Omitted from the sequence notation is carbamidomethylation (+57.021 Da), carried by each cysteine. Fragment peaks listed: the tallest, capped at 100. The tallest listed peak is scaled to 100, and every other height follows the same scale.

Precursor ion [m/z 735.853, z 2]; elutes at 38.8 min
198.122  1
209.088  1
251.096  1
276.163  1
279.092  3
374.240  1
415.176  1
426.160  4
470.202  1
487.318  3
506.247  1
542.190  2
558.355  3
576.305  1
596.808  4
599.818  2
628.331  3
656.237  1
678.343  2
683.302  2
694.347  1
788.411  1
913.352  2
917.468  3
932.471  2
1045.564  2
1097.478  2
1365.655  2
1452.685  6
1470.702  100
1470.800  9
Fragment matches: [(374.240, "y3 +LNK"), (487.318, "y4 +L"), (558.355, "y5 +A"), (788.411, "y7 +DD"), (917.468, "y8 +E"), (1045.564, "y9 +K"), (596.808, "y10++ +F"), (678.343, "y11++ +Y"), (426.160, "b3 +DYF"), (683.302, "b5 +KE"), (913.352, "b7 +DD"), (1097.478, "b9 +AL"), (1470.702, "precursor")]
Top candidate: DYFKEDDALLNK
Probability: 99%
Mods: none | Formula: C66H99N15O23 | Order not fixed by the main ion series: L10-K12

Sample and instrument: For digestion, trypsin was used.